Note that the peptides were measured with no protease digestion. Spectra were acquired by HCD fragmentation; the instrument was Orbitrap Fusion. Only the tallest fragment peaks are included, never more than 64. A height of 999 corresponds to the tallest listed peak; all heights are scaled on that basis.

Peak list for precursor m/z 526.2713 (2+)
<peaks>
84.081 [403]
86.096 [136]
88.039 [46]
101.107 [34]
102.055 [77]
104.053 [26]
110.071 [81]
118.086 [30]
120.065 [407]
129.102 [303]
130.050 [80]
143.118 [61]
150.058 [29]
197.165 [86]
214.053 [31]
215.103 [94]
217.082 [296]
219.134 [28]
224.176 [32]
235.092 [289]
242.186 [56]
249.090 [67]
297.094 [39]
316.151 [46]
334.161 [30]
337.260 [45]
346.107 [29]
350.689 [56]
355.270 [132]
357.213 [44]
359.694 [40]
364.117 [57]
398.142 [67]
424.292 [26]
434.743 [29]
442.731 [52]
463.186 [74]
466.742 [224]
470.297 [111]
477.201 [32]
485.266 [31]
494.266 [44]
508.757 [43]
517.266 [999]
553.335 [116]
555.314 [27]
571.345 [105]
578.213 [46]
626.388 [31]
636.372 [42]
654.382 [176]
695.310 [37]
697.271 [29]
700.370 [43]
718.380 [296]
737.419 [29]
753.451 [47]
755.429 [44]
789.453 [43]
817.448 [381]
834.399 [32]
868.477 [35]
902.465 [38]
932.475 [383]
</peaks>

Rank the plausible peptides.
1. KLLDTM[+15.9949]VDT	almost certain, 99%

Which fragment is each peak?
120.065 (y1+); 235.092 (y2+); 334.161 (y3+); 697.271 (y6+); 242.186 (b2+); 355.270 (b3+); 470.297 (b4+); 571.345 (b5+); 718.380 (b6+); 359.694 (b6++); 817.448 (b7+); 932.475 (b8+); 466.742 (b8++); 102.055 (y1-H2O+); 217.082 (y2-H2O+); 316.151 (y3-H2O+); 463.186 (y4-H2O+); 224.176 (b2-H2O+); 337.260 (b3-H2O+); 553.335 (b5-H2O+); 700.370 (b6-H2O+); 350.689 (b6-H2O++); 753.451 (b7-CH4SO+); 868.477 (b8-CH4SO+); 101.107 (a1+); 789.453 (a7+); 517.266 (p-H2O++); 215.103 (internal VD); 249.090 (internal TM[+15.9949]); 346.107 (internal DTM[+15.9949]-H2O); 364.117 (internal DTM[+15.9949]); 477.201 (internal LDTM[+15.9949]); 84.081 (imm. K-NH3); 86.096 (imm. L/I); 88.039 (imm. D); 104.053 (imm. M)
Likely co-fragmented peptide: KIDPTVTM[+15.9949]M [z=2] - 150.058 (y1+); 297.094 (y2+); 357.213 (b3+); 398.142 (y3+); 555.314 (b5+); 654.382 (b6+); 695.310 (y6+); 755.429 (b7+); 902.465 (b8+)